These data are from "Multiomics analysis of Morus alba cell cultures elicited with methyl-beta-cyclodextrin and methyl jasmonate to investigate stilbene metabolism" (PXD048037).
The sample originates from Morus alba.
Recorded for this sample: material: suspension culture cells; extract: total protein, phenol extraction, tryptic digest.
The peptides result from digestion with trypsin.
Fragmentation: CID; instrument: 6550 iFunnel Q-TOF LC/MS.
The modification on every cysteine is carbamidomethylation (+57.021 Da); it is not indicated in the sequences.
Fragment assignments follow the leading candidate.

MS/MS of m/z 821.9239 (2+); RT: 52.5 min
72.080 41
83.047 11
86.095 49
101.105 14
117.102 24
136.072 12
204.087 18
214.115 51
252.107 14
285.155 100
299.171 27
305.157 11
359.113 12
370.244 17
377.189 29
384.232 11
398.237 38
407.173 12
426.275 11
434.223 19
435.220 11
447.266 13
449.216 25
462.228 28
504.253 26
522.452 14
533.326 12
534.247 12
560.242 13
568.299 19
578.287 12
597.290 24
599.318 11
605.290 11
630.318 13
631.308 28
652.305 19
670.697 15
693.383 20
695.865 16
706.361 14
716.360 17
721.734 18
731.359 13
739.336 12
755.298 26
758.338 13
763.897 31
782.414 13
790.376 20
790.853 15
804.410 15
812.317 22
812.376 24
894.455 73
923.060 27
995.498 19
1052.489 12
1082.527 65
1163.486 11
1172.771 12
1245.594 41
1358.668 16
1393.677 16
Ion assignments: imm V 72.080; imm L/I 86.095; imm K 101.105; b2+ 214.115; b3+ 285.155; internal NAL 299.171; a4+ 370.244; b4+ 398.237; y4+ 434.223; internal ALYS 435.220; y5+ 597.290; b6-H2O+ 630.318; b6-NH3+ 631.308; y13-H2O++ 706.361; b7-H2O+ 731.359; y8+ 894.455; y9+ 995.498; y10+ 1082.527; y11+ 1245.594; y12+ 1358.668
Likeliest peptide: VNALYSTPSIYTDAK
Confidence in the match: fair, 80%
Other candidates: VNALYSTPSLYTDAK - speculative, 15%
Observed mass: 1641.833 Da